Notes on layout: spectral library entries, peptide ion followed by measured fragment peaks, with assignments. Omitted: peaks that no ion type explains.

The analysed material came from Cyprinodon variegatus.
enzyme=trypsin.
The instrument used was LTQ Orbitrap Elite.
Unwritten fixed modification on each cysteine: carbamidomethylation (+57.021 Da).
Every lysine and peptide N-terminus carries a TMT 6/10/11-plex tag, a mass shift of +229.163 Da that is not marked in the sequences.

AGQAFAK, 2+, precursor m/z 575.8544
230.170 100 intact tag
273.213 17 a1
301.207 14 b1
358.229 12 b2
376.276 26 y1
447.313 17 y2
458.293 16 a3
486.288 29 b3
529.330 13 a4
557.323 25 b4
594.382 16 y3
665.418 10 y4
676.400 12 a5
704.393 19 b5
775.430 10 b6
850.497 13 y6
1150.699 58 p
Probability correct: 99%

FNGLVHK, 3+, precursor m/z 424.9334
110.070 30 immonium H
120.081 5 immonium F
230.170 51 intact tag
349.244 7 a1
376.276 62 y1
377.239 23 b1
463.285 4 a2
491.282 32 b2
513.335 100 y2
520.308 17 a3
548.303 91 b3
612.402 9 y3
633.392 40 a4
661.387 33 b4
732.459 4 a5
760.453 5 b5
Probability correct: 99%

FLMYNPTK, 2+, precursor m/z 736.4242
230.170 100 intact tag
349.244 17 a1
376.275 16 y1
377.239 47 b1
462.328 7 a2
477.324 6 y2
490.323 37 b2
574.376 40 y3
621.364 28 b3
688.419 11 y4
756.429 8 a4
784.434 12 b4
898.469 8 b5
Probability correct: 99%

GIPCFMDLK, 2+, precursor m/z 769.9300
120.081 7 immonium F
133.043 6 immonium C(cam)
230.170 67 intact tag
259.197 23 a1
287.192 100 b1
372.281 85 a2
376.276 23 y1
400.276 48 b2
405.159 12 int. PCF
489.360 39 y2
604.387 9 y3
629.363 7 a4
651.227 12 int. PCFMD
657.359 9 b4
735.425 15 y4
776.431 10 a5
804.421 7 b5
882.492 8 y5
1042.521 7 y6
1050.492 17 b7
1139.583 19 y7
Probability correct: 99%